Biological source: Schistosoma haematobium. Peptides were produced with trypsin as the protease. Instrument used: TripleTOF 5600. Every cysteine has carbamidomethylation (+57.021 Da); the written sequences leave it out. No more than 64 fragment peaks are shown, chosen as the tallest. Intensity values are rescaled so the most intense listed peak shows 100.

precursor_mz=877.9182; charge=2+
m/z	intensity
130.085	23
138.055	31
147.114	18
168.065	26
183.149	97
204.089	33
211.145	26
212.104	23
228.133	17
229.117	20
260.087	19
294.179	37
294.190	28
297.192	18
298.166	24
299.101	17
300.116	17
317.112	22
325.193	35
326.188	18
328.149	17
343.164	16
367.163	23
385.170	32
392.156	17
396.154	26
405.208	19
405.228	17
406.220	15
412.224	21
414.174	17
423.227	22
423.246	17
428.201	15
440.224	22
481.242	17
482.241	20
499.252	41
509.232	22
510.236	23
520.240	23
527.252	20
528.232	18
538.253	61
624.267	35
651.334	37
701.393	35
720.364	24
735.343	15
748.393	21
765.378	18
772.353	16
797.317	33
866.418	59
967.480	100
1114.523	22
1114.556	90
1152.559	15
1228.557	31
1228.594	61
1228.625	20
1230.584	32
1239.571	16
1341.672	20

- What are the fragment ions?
  y1-NH3+	130.085
y1+	147.114
int. PI-CO	183.149
int. PI	211.145
int. GGP	212.104
int. IN	228.133
int. LD	229.117
b3+	260.087
y2+	294.179
b4-H2O+	299.101
b4+	317.112
int. PIN	325.193
int. NLD	343.164
b5-H2O+	396.154
y3-H2O+	405.208
b5+	414.174
y3+	423.227
a6+	499.252
b6-H2O+	509.232
y4-H2O+	520.240
b6+	527.252
y4+	538.253
b7-NH3+	624.267
y5+	651.334
y13++	748.393
y6+	765.378
y7+	866.418
y8+	967.480
y9+	1114.556
y10+	1228.594
y11+	1341.672

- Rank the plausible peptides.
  {"SDGGPINFTTNLDEFK": "99%"}

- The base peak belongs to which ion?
  Identity of m/z 967.480: y8+ - the last 8 residues (TTNLDEFK), charge 1+.

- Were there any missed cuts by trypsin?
  Zero missed sites.

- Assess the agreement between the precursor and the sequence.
  We calculate m/z 877.9152, so the error is +3.4 ppm.